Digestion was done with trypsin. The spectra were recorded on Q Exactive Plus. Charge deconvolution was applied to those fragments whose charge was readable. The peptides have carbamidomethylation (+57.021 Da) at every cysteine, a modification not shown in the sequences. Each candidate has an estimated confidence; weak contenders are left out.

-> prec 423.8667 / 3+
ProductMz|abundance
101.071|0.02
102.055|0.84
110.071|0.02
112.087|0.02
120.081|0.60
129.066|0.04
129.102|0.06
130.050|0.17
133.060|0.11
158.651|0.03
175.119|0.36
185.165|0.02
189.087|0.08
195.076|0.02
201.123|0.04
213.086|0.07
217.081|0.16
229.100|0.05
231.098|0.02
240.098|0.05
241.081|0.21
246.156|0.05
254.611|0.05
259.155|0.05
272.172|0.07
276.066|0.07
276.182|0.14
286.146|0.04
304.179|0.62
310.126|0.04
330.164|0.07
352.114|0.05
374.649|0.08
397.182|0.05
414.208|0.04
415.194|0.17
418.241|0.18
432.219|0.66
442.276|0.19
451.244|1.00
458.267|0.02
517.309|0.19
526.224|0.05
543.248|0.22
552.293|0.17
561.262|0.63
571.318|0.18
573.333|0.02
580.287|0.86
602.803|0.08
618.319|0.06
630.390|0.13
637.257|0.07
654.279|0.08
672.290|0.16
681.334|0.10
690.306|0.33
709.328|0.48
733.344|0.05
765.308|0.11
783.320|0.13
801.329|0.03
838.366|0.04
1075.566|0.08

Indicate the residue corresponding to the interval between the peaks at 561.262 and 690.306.
The observed gap, 129.044, agrees with the residue mass of glutamate (E), 129.043.

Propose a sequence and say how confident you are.
RFFEEEQER
Certainty: secure

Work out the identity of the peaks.
451.24 [b3], 580.29 [b4], 102.06 [imm. E], 432.22 [y3], 561.26 [y4], 304.18 [b2], 120.08 [imm. F], 709.33 [b5], 175.12 [y1], 690.31 [y5], 543.25 [y4-H2O], 552.29 [a4], 415.19 [y3-NH3], 672.29 [y5-H2O], 276.18 [a2], 681.33 [a5], 286.15 [y2-H2O], 838.37 [b6], 414.21 [y3-H2O], 801.33 [y6-H2O], 101.07 [imm. Q], 112.09 [imm. R-NH3]

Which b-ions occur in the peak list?
b2, b3, b4, b5 and b6.